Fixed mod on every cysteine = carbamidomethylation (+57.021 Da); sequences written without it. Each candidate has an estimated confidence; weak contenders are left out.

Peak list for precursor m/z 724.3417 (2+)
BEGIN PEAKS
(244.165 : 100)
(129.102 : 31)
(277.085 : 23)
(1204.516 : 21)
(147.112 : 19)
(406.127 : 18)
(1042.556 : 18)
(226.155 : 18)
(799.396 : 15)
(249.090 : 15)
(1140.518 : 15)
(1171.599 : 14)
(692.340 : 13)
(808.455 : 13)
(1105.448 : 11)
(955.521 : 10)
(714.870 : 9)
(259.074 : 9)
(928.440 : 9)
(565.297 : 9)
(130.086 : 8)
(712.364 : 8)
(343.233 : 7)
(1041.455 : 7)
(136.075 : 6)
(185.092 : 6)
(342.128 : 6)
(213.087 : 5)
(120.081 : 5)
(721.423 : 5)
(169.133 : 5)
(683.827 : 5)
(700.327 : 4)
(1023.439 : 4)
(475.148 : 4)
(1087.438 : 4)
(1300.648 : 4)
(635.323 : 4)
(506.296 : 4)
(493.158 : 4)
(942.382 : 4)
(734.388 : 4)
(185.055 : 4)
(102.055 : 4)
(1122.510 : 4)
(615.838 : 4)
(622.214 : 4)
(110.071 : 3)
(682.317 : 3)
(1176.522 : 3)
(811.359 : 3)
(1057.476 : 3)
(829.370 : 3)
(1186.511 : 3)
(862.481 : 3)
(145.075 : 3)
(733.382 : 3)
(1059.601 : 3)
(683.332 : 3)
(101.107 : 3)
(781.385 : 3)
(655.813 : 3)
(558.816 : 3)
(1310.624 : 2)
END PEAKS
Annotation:
147.112: y1 +K
244.165: y2 +P
343.233: y3 +V
506.296: y4 +Y
721.423: y6 +SK
808.455: y7 +S
955.521: y8 +F
1042.556: y9 +S
1171.599: y10 +E
1300.648: y11 +E
277.085: b2 +M(ox)E
406.127: b3 +E
493.158: b4 +S
942.382: b8
1105.448: b9 +Y
1204.516: b10 +V
129.102: y1-H2O
130.086: y1-NH3
226.155: y2-H2O
213.087: b2-CH4SO
259.074: b2-H2O
342.128: b3-CH4SO
475.148: b4-H2O
622.214: b5-H2O
1041.455: b9-CH4SO
1087.438: b9-H2O
1140.518: b10-CH4SO
1186.511: b10-H2O
249.090: a2
1176.522: a10
692.340: p-CH4SO²⁺
101.107: Imm-K
102.055: Imm-E
120.081: Imm-F
136.075: Imm-Y
Top candidate: M(ox)EESFSSKYVPK 0.99
Cleavages seen: 10 of 11; Organism: Homo sapiens; Order taken from the database: S7-K8

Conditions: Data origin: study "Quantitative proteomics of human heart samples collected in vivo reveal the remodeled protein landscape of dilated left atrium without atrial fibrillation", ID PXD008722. Organism: Homo sapiens. Conditions of this sample: material: right atrium biopsy; clinical group: mitral valve regurgitation; fraction: 9. The proteins were cleaved with trypsin. MS2 spectra: HCD, acquired on Q Exactive.